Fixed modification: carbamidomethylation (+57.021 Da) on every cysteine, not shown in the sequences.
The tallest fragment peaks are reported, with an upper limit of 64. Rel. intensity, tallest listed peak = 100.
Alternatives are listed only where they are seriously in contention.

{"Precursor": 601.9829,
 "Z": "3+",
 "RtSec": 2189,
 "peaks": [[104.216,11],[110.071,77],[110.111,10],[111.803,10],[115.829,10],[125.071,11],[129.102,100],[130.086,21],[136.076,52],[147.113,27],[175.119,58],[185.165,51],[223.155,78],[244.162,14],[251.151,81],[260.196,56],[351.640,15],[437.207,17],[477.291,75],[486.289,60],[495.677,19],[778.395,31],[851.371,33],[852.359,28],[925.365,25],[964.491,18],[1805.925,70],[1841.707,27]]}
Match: HLADANNDPNKKPELK
How sure: very likely
Other contenders: none found
Mods: none
Chemical formula: C77H126N24O26
Cleavages seen: 6 of 15
Observed mass: 1802.927 Da
Residues whose order the peaks leave open: H1-L2, A3-D4, A5-D8, P9-K12, P13-E14
Fragment annotation: 147.113: y1 | 260.196: y2 | 486.289: y4 | 477.291: y8^2 | 251.151: b2 | 437.207: b4 | 851.371: b8 | 129.102: y1-H2O | 130.086: y1-NH3 | 223.155: a2 | 110.071: Imm-H

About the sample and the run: In terms of species, the sample is from Drosophila melanogaster. Experimental condition: strain: w1118; material: sperm from seminal vesicles; time: 7 days old; medium: cornmeal medium. Proteins were proteolysed with trypsin. The instrument in this experiment was Q Exactive.